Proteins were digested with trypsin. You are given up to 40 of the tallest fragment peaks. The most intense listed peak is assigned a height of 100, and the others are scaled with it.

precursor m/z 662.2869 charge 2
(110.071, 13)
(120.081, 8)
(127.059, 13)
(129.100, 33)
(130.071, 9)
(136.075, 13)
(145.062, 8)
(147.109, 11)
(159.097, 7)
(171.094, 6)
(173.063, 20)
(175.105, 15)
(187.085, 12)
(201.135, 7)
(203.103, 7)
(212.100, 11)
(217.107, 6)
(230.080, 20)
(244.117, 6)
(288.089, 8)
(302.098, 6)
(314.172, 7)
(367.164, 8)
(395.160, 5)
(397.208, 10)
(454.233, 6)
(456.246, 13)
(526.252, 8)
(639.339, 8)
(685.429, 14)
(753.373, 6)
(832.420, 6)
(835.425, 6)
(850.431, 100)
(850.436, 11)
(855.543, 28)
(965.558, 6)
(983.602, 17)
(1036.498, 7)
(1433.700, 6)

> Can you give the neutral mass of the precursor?
1322.559 Da, i.e. (m/z − 1.00728) × 2.

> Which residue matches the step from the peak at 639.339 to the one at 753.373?
A difference of 114.034 is observed; it matches asparagine (N), residue mass 114.043.

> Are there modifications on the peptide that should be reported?
No.

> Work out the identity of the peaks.
397.208 y3 +SYK | 526.252 y4 +E | 639.339 y5 +L | 753.373 y6 +N | 850.431 y7 +P | 1036.498 y9 +GE | 832.420 y7-H2O | 145.062 a2 | 302.098 internal DGE | 454.233 internal EPNL | 136.075 immonium Y

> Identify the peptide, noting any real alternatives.
GDDGEPNLESYK
Certainty: 0.99

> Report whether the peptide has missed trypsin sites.
No missed sites.

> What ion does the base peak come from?
The signal at m/z 850.431 corresponds to y7, namely the last 7 residues (PNLESYK), charge 1+.

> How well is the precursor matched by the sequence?
Error in ppm: -2.6 (calculated m/z 662.2886).

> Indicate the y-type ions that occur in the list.
y3, y4, y5, y6, y7 and y9.